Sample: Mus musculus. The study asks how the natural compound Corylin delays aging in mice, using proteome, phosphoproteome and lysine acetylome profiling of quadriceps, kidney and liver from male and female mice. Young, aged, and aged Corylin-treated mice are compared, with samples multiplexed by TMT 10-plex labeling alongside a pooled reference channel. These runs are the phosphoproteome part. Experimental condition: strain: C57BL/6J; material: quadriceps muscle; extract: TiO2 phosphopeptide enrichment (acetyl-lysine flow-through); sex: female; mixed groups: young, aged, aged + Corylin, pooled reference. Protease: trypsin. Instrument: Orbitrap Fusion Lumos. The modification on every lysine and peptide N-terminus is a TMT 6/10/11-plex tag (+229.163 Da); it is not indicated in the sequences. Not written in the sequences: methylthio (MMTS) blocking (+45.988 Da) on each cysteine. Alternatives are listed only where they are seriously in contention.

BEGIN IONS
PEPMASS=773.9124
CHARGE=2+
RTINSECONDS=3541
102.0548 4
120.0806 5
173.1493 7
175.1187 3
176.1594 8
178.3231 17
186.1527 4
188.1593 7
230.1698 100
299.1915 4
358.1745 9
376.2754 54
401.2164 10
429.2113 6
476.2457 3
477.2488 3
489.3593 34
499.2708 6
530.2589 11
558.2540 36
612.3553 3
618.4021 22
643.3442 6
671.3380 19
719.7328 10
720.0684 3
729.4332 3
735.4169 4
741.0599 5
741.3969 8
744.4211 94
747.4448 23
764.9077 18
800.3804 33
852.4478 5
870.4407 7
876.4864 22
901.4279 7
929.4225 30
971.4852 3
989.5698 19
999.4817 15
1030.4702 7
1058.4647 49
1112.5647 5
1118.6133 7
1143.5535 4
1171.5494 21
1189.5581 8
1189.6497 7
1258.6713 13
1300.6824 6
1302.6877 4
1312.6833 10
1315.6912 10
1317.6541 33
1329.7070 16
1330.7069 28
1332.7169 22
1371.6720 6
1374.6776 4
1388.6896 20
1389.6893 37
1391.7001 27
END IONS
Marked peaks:
  102.0548 immonium E
  120.0806 immonium F
  230.1698 intact tag
  376.2754 y1
  489.3593 y2
  530.2589 a2
  558.2540 b2
  618.4021 y3
  643.3442 a3
  671.3380 b3
  729.4332 y4-H2O
  747.4448 y4
  764.9077 p-H2O²⁺
  800.3804 b4
  876.4864 y5
  901.4279 a5
  929.4225 b5
  989.5698 y6
  1030.4702 a6
  1058.4647 b6
  1143.5535 a7
  1171.5494 b7
Shortlist: {"T(ph)FLEEELK": "99%"}
Modified residues: phosphorylation on T1
Formula: C62[13C]8H114N11[15N]2O23P
Mass error: +0.3 ppm
Backbone bonds with an ion: 6 of 7
Protein match: Glucose 1,6-bisphosphate synthase (Pgm2l1, Q8CAA7)
Residues: 591-598
Taxon: Mus musculus
Cleavage: one end was not made by the enzyme
Residues whose order the peaks leave open: T1-F2